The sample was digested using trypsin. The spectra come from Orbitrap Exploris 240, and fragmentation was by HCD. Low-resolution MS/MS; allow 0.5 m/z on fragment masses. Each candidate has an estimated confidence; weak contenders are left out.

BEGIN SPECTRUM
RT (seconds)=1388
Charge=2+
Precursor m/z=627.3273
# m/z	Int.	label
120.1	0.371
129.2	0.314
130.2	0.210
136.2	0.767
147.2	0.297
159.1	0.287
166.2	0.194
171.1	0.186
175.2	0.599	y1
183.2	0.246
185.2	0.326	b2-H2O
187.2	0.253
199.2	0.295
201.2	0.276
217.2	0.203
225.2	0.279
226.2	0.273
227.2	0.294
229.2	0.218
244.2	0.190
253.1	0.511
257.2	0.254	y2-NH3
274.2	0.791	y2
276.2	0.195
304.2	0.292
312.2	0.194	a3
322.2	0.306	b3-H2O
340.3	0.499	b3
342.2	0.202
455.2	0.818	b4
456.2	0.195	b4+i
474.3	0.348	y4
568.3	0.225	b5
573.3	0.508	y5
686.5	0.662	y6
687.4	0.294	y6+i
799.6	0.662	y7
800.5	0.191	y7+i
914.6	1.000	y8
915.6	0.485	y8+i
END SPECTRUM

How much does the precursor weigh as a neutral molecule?
1252.640 Da, obtained as 2 × (m/z − 1.00728).

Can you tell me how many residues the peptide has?
Its length is 11 residues.

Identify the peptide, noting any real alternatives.
DSHDLLVAEVR (confidence 99%)

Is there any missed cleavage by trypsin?
It has none.

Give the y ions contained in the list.
y1, y2, y4, y5, y6, y7 and y8.

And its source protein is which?
Endoplasmic reticulum resident protein 29 (724341, A0A7M7LSQ8), residues 66 to 76.